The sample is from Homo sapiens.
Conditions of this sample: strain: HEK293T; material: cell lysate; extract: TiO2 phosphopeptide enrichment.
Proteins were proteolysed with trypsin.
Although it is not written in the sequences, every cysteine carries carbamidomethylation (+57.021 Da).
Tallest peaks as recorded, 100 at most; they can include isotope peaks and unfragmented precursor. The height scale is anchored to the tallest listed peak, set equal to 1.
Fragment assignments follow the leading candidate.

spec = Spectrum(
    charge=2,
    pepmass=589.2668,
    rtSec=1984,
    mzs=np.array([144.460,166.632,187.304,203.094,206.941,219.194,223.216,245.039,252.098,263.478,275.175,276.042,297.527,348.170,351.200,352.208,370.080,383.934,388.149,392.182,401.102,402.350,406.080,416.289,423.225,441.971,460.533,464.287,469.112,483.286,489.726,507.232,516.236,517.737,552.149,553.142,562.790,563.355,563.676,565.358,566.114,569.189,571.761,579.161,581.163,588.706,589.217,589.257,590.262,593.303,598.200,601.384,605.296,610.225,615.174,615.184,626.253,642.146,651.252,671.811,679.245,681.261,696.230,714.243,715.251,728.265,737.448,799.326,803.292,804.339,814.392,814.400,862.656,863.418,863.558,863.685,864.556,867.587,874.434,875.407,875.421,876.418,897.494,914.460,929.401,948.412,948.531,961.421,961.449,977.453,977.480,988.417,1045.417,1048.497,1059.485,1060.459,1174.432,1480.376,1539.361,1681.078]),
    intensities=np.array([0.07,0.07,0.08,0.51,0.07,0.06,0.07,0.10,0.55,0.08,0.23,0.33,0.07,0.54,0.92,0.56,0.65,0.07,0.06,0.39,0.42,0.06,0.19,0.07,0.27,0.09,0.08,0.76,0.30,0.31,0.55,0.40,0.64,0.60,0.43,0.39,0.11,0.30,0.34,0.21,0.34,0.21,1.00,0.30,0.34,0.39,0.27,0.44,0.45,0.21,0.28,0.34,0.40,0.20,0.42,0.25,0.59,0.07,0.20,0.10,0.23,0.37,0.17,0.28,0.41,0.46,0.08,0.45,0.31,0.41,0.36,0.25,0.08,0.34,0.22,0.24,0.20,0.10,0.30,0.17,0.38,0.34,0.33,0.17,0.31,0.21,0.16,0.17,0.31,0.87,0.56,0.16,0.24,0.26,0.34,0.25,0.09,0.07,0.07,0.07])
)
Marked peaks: y(3) +FGK = 351.200, y(4) +L = 464.287, y(5) +V = 563.355, y(7) +GY[Phospho] = 863.418, y(8) +N = 977.453, y(9) +A = 1048.497, b(5) = 615.184, b(6) +V = 714.243, y(9)-NH3^2 = 516.236, b(6)-H2O = 696.230
Sequence: EANGY[Phospho]VLFGK
Confidence: 0.98
Modified residues: phosphorylation on Y5; Monoisotopic mass: 1176.5216 Da; Precursor mass error: -2.2 ppm; Intensity explained: 16%; Bond coverage: 6 of 9; Protein's organism: Homo sapiens; Residues whose order the peaks leave open: G4-Y5, F8-K10